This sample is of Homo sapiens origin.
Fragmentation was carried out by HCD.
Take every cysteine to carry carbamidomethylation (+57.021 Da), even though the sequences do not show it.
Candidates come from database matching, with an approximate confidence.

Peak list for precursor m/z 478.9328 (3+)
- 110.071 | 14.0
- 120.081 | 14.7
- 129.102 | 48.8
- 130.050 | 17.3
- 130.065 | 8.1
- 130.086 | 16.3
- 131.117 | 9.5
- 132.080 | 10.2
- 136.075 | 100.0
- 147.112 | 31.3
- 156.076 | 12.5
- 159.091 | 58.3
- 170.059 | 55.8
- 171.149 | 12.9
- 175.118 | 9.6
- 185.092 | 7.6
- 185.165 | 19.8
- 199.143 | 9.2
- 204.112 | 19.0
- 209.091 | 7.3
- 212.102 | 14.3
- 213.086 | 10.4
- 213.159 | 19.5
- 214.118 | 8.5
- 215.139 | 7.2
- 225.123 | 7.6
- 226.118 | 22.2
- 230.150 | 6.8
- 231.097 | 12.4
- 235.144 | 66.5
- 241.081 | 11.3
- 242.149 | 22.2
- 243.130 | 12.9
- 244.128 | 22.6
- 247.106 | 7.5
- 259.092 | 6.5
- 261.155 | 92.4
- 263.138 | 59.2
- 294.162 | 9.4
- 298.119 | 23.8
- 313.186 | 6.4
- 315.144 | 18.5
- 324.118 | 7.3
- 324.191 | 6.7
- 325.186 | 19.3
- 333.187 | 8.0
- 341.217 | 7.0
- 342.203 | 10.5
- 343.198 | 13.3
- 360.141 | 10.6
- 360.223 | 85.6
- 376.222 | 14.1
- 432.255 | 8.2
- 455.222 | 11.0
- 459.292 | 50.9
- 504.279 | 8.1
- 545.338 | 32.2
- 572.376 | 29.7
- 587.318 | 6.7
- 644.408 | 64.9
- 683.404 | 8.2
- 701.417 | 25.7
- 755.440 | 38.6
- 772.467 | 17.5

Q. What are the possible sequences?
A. YVLQTEELVVNK
Conf.: 0.99
Close rivals: -

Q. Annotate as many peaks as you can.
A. y1-H2O 129.102, y1-NH3 130.086, imm Y 136.075, y1 147.112, VV-CO internal 171.149, VL-CO internal 185.165, VV internal 199.143, TE-H2O internal 213.086, VL internal 213.159, VN internal 214.118, y4++ 230.150, TE internal 231.097, a2 235.144, EE-H2O internal 241.081, LQ internal 242.149, y2-NH3 244.128, EE internal 259.092, y2 261.155, b2 263.138, VVN internal 313.186, VLQ internal 341.217, y6-H2O++ 342.203, y3-NH3 343.198, TEE internal 360.141, y3 360.223, b3 376.222, y4 459.292, b4 504.279, y5 572.376, b5-H2O 587.318, y6-H2O 683.404, y6 701.417

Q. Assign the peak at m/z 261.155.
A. m/z 261.155 is identified as y2, representing the last 2 residues (NK), charge 1+.

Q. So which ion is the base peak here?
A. Peak at m/z 136.075, assigned imm Y: the immonium ion of tyrosine.